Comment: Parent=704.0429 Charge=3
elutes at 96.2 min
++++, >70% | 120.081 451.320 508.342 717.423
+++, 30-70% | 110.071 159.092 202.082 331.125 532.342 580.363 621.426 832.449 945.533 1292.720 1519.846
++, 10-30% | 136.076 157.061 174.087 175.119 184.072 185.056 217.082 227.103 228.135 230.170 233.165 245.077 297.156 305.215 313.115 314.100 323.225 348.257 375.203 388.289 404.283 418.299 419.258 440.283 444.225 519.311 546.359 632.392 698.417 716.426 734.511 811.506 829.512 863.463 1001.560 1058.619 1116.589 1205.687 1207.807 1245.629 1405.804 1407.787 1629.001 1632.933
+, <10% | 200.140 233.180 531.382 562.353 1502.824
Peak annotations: y1 +K[TMTpro] (451.32), y2 +E (580.36), y3 +H (717.42), y4 +D (832.45), y5 +L (945.53), y6 +L (1058.62), y7 +F (1205.69), y8 +S (1292.72), y9 +L (1405.80), y10 +N (1519.85), y11 +I (1632.93), b2 +NS (202.08), b3 +E (331.13), y2-H2O (562.35), y10-NH3 (1502.82), b2-H2O (184.07), b2-NH3 (185.06), b3-H2O (313.12), b3-NH3 (314.10), a2 (174.09), int IN-CO (200.14), int SE (217.08), int IN (228.14), int FIN (375.20), imm H (110.07), imm F (120.08), tag ion (305.22)
Best candidate: NSEFINLSFLLDHEK[TMTpro]
Assignment confidence: very high
Backbone bonds with an ion: 13 of 14
Protein's organism: Rattus norvegicus
Observed mass: 2109.107 Da
Residues whose order the peaks leave open: N1-S2

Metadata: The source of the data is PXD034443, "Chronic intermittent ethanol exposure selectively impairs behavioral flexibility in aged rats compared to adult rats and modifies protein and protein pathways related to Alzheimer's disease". Source organism: Rattus norvegicus. Conditions of this sample: material: hippocampus; time: young adult (8 weeks old at start); tmt mix: ethanol gavage and water gavage rats; fraction: 2. Proteolytic enzyme: trypsin. MS used: Q Exactive HF.